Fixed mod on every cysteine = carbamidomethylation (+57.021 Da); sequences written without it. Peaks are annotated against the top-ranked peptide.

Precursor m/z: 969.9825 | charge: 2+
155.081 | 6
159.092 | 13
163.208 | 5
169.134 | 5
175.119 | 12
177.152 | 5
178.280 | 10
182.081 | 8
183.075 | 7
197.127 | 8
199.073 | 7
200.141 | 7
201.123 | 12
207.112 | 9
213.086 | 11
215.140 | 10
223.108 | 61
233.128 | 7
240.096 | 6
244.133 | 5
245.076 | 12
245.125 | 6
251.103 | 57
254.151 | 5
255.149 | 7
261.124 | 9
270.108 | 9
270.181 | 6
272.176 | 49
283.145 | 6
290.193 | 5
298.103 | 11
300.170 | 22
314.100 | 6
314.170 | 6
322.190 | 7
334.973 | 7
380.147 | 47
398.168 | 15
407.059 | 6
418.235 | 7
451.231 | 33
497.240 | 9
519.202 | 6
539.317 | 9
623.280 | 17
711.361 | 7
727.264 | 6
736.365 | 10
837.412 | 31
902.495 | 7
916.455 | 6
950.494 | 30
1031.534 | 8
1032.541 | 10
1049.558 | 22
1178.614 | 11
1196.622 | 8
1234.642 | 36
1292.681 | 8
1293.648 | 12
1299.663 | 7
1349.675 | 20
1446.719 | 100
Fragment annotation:
322.190 → y2+
451.231 → y3+
623.280 → y5+
736.365 → y6+
837.412 → y7+
950.494 → y8+
1049.558 → y9+
1234.642 → y11+
1349.675 → y12+
1446.719 → y13+
251.103 → b2+
380.147 → b3+
1032.541 → y9-NH3+
1299.663 → b12-NH3+
223.108 → a2+
197.127 → internal IT-H2O
213.086 → internal PD
215.140 → internal IT
245.076 → internal DE
270.108 → internal PDG
398.168 → internal PDGQ
Candidates: {"SYELPDGQVITIGDERF": 0.99}
Formula: C86H131N21O30; Calculated monoisotopic mass: 1937.9371 Da; Precursor mass error: +6.9 ppm; Backbone bonds with an ion: 12 of 16; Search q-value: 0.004; Neutral mass: 1937.950 Da; Stretches of unproven order: S1-Y2, G7-Q8, G13-D14, R16-F17

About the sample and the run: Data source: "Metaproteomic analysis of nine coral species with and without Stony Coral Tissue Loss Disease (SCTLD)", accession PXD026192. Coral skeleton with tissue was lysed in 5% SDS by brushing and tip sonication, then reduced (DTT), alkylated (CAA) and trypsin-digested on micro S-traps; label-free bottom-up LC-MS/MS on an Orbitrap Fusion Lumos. Sample conditions: organism: Pseudodiploria clivosa; material: coral nubbin (tissue with skeleton). Proteins were proteolysed with trypsin. The instrument used was Orbitrap Fusion Lumos.